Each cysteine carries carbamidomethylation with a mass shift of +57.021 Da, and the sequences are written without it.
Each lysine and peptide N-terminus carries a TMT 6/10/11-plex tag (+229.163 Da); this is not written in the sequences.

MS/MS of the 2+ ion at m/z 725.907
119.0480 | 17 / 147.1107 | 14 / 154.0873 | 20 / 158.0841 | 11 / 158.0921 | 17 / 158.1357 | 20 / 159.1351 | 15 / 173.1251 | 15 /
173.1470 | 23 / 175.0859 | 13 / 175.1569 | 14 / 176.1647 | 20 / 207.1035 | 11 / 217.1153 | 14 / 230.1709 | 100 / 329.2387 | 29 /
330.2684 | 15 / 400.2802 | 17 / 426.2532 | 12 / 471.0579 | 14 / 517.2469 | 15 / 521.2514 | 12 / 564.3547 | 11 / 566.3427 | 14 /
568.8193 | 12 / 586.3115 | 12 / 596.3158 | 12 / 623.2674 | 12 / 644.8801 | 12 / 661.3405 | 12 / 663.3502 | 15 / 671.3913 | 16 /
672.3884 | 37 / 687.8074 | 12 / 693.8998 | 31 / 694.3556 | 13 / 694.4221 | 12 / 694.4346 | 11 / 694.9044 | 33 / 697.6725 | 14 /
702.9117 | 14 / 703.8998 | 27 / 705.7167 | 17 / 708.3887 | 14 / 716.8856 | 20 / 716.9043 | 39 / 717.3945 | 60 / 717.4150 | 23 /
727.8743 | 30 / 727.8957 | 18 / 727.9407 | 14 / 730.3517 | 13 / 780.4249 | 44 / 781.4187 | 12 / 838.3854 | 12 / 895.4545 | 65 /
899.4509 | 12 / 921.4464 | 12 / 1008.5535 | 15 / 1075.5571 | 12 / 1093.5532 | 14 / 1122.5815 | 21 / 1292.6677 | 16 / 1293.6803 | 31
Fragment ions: 564.3547 [y3] | 780.4249 [y5] | 895.4545 [y6] | 1122.5815 [y8] | 329.2387 [b1] | 671.3913 [b4] | 426.2532 [b2-NH3] | 716.9043 [prec-H2O++] | 717.3945 [prec-NH3++] | 230.1709 [tag ion]
First choice: VNIDTDTSK, 0.99
Explained intensity: 31%; Backbone bonds with an ion: 4 of 8; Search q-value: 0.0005; Protein match: Guanylate cyclase domain-containing protein (HaLaN_21118, A0A699ZQQ5); Protein positions: 297-305; Neutral mass: 1449.799 Da

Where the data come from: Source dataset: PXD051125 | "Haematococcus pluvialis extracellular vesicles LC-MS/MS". Sample details: organism: Haematococcus pluvialis; material: extracellular vesicles from culture medium; treatment: high light (350 µmol/m2/s) and sodium acetate (45 mM) stress; extract: exosome protein extraction kit, tryptic peptides; method: TMT labelling, HPLC fractionation, LC-MS/MS. For digestion, trypsin was used.